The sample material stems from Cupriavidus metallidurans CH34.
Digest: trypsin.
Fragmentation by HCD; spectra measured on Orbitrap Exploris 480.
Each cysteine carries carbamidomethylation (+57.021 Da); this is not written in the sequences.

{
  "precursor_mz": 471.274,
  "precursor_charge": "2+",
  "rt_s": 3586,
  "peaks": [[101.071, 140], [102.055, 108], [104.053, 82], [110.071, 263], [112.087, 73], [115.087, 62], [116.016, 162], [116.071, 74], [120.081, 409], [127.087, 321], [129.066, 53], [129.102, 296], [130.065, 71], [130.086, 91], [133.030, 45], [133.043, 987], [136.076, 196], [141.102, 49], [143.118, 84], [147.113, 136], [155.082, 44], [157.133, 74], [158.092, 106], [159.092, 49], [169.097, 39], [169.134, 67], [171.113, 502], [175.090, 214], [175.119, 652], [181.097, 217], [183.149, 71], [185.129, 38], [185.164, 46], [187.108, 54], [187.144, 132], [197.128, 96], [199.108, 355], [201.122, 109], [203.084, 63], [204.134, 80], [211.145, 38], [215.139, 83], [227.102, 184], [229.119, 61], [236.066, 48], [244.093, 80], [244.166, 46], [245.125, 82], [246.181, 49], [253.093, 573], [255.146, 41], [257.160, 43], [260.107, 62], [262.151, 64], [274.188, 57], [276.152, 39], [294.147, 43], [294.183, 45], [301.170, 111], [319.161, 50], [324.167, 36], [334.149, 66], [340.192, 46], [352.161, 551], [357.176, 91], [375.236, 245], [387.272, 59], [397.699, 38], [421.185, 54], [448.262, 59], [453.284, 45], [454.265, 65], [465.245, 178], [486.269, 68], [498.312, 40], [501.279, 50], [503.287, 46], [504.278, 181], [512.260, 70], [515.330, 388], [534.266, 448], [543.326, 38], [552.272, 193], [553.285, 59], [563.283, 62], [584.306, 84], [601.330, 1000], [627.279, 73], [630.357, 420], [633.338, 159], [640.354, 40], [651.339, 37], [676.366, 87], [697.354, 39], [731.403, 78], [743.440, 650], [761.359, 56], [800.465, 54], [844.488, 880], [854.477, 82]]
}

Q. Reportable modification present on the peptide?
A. Yes, the peptide is modified: deamidation on N4.

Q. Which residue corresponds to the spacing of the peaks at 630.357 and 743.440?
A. gap=113.083; residue=leucine or isoleucine (L/I); residue mass=113.084

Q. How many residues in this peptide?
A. It contains 8 residues.

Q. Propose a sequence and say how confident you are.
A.
1. PTIN[Deamidated]QLVR (99%)

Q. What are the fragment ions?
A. 175.12: y1 +R | 274.19: y2 +V | 387.27: y3 +L | 515.33: y4 +Q | 630.36: y5 +N[Deamidated] | 743.44: y6 +I | 844.49: y7 +T | 199.11: b2 +PT | 158.09: y1-NH3 | 257.16: y2-NH3 | 181.10: b2-H2O | 294.18: b3-H2O | 651.34: b6-NH3 | 171.11: a2 | 357.18: IN[Deamidated]Q internal | 101.07: Q immonium | 112.09: R-NH3 immonium

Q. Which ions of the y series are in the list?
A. y1, y2, y3, y4, y5, y6 and y7.